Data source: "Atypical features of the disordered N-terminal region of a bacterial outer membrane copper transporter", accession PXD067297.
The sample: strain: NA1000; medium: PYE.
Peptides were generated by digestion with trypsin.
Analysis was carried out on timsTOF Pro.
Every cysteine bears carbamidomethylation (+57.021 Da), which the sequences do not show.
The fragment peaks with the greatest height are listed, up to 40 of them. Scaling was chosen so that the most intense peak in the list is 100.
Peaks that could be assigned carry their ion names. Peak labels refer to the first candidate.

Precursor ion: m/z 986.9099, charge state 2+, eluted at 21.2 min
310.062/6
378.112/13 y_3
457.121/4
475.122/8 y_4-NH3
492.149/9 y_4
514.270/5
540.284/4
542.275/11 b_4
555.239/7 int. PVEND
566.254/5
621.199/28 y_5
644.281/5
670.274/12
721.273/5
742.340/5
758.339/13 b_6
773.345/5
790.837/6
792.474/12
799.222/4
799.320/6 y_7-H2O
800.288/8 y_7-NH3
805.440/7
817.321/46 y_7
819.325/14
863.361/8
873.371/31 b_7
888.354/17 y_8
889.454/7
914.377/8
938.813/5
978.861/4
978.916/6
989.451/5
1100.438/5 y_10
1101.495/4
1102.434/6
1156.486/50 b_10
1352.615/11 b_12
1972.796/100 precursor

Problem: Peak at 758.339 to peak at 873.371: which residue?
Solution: The gap amounts to 115.032; the matching residue is aspartate (D) at residue mass 115.027.

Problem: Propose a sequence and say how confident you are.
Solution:
1. LHQYSEDPDAPVENDDE (99%)